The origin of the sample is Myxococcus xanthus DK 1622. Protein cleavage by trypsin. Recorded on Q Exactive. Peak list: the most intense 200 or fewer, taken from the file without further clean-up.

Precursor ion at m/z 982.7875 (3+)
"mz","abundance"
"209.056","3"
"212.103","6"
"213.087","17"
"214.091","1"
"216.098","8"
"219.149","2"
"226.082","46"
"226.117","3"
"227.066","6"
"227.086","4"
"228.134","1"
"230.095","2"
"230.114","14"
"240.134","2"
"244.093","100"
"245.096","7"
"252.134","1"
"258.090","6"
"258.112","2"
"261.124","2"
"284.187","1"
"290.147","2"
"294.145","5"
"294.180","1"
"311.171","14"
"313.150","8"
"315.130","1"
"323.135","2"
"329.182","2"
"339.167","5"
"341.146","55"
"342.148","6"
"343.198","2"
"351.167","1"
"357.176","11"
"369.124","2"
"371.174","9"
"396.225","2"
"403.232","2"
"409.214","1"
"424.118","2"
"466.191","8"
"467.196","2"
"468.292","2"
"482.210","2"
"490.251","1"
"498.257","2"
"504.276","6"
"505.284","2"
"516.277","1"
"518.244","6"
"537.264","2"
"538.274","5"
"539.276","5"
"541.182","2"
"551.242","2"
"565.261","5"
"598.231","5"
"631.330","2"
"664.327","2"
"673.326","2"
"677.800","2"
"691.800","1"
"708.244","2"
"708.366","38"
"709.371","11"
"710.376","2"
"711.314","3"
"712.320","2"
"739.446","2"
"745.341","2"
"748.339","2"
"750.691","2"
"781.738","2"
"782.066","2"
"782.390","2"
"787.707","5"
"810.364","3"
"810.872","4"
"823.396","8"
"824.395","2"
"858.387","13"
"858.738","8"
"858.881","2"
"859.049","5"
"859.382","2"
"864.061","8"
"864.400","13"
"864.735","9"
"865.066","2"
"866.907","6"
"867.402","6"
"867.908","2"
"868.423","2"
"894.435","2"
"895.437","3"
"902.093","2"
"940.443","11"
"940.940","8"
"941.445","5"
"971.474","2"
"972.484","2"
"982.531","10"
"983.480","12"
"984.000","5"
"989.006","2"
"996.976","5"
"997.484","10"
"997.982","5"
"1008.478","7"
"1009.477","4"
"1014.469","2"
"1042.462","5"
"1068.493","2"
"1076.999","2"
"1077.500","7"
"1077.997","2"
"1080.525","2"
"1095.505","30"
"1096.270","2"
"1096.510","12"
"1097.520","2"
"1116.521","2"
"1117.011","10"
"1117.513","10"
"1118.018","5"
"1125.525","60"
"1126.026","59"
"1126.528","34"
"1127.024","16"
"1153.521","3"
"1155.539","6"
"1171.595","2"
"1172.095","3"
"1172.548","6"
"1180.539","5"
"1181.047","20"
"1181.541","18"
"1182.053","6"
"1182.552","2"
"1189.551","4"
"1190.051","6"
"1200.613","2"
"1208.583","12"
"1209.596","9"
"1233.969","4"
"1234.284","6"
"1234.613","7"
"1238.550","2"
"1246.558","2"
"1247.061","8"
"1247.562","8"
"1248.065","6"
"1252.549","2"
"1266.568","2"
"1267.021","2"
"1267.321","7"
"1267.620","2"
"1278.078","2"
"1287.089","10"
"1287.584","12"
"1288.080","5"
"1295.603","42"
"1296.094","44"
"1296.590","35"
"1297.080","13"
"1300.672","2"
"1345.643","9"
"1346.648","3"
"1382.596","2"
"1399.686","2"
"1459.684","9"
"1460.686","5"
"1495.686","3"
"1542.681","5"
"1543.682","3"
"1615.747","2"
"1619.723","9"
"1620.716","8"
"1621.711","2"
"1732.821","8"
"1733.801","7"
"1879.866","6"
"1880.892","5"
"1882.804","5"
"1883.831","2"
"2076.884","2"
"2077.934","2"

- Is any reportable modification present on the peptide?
  Reportable modification: yes; carbamidomethylation on C8 and carbamidomethylation on C12.

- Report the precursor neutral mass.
  Multiplying (m/z − 1.00728) by 3 gives a neutral mass of 2945.341 Da.

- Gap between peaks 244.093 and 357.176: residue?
  The separation is 113.083, consistent with leucine or isoleucine (L/I) at residue mass 113.084.

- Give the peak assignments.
  244.093  b2
1125.525  y19 2+
1126.026  y19 2+ isotope
341.146  internal PDQ
226.082  b2-H2O
1296.094  y22 2+ isotope
1295.603  y22 2+
708.366  y6
1296.590  y22 2+ 2nd isotope
1126.528  y19 2+ 2nd isotope
1095.505  y10
1181.047  y20-NH3 2+
1181.541  y20-NH3 2+ isotope
213.087  internal PD
1127.024  y19 2+ 3rd isotope
864.400  y22 3+ isotope
858.387  y15-NH3 2+
1096.510  y10 isotope
1208.583  y11
1287.584  y22-NH3 2+ isotope
940.443  y16 2+
357.176  b3
709.371  y6 isotope
997.484  y17 2+ isotope
1117.513  y19-NH3 2+ isotope
1117.011  y19-NH3 2+
1287.089  y22-NH3 2+
1619.723  y14
1209.596  y11 isotope
371.174  internal PC[+57.0215]L
864.735  y22 3+ 2nd isotope
1345.643  y12
1459.684  y13
1247.061  y21 2+
864.061  y22 3+
1732.821  y15
1620.716  y14 isotope
216.098  a2
1247.562  y21 2+ isotope
823.396  y7
940.940  y16 2+ isotope
1008.478  y9
245.096  b2 isotope
1077.500  y10-H2O
1190.051  y20 2+ isotope
504.276  y4
867.402  y15 2+ isotope
518.244  internal PC[+57.0215]LF
258.090  internal PC[+57.0215]
342.148  internal PDQ isotope
1248.065  y21 2+ 2nd isotope
866.907  y15 2+
227.066  b2-NH3
1879.866  y16
1288.080  y22-NH3 2+ 2nd isotope
1180.539  y20-H2O 2+
1460.686  y13 isotope
339.167  b3-H2O
941.445  y16 2+ 2nd isotope
996.976  y17 2+
997.982  y17 2+ 2nd isotope
598.231  internal PDQPC[+57.0215]
1118.018  y19-NH3 2+ 2nd isotope
810.872  y14 2+ isotope
1009.477  y9 isotope
1189.551  y20 2+
227.086  b2-H2O isotope
711.314  internal PDQPC[+57.0215]L
1346.648  y12 isotope
810.364  y14 2+
895.437  y8 isotope
226.117  internal QP
664.327  y12-H2O 2+
894.435  y8
865.066  y22 3+ 3rd isotope
403.232  y3
1238.550  y21-NH3 2+
1116.521  y19-H2O 2+
329.182  a3
824.395  y7 isotope
1621.711  y14 2nd isotope
1076.999  y18 2+
859.382  y15-NH3 2+ 2nd isotope
631.330  internal PC[+57.0215]LFL
710.376  y6 2nd isotope
867.908  y15 2+ 2nd isotope
673.326  y12 2+
1097.520  y10 2nd isotope
290.147  y2
712.320  internal PDQPC[+57.0215]L isotope
1068.493  y18-NH3 2+
230.095  internal PC[+57.0215]-CO
858.881  y15-NH3 2+ isotope
505.284  y4 isotope
551.242  b5-H2O
214.091  internal PD isotope
228.134  internal NI

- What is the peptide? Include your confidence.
  ENIPDQPC[+57.0215]LFLC[+57.0215]NHLSNADGFTLDR, probability 0.99